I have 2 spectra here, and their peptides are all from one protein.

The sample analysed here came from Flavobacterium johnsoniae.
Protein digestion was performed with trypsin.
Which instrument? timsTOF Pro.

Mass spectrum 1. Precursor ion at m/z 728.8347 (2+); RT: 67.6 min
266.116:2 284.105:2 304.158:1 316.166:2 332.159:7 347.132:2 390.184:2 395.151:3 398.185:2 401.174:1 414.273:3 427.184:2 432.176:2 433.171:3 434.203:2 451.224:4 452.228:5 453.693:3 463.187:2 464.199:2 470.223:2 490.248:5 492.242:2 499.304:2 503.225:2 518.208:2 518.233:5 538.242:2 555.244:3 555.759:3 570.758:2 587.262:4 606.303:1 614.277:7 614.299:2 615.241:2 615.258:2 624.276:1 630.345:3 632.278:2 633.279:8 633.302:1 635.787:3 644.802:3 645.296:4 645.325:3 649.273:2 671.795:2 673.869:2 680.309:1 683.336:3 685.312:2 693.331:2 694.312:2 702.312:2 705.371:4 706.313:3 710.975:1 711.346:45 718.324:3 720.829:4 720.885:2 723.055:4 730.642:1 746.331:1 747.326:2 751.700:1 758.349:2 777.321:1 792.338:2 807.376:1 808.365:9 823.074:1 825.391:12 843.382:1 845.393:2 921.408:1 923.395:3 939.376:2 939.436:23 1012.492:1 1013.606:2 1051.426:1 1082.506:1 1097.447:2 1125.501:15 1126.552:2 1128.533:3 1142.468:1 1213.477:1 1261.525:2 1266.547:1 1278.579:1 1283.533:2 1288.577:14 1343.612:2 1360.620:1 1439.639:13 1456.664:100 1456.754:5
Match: PAYWNNPYFER
Conf.: 0.99
Identified fragments: 1456.66 [prec], 711.35 [y5], 939.44 [y7], 1125.50 [y8], 1288.58 [y9], 825.39 [y6], 808.37 [y6-NH3], 332.16 [b3], 614.28 [b5-H2O], 518.23 [b4], 490.25 [a4], 451.22 [y3], 635.79 [y9-H2O++], 644.80 [y9++], 615.26 [b5-NH3], 693.33 [y5-H2O], 694.31 [y5-NH3], 470.22 [y7++], 632.28 [b5], 671.80 [y10-NH3++], 614.30 [y4], 434.20 [y3-NH3], 807.38 [y6-H2O], 921.41 [y7-H2O], 680.31 [y10++], 843.38 [b7], 304.16 [y2], 746.33 [b6]

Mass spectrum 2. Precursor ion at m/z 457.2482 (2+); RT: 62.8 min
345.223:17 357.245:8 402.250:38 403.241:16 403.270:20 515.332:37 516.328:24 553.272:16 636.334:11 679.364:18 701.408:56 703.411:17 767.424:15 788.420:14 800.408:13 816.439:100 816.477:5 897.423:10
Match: PDWIGGIR
Conf.: 0.99
Identified fragments: 816.44 [y7], 701.41 [y6], 402.25 [y4], 515.33 [y5], 345.22 [y3]

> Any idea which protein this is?
TonB-linked outer membrane protein, SusC/RagA family (SAMN05444388_103393, A0A1M5LAZ5).

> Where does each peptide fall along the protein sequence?
PAYWNNPYFER (481-491), PDWIGGIR (899-906).

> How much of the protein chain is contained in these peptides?
Together they cover 19 out of 1087 residues (2%).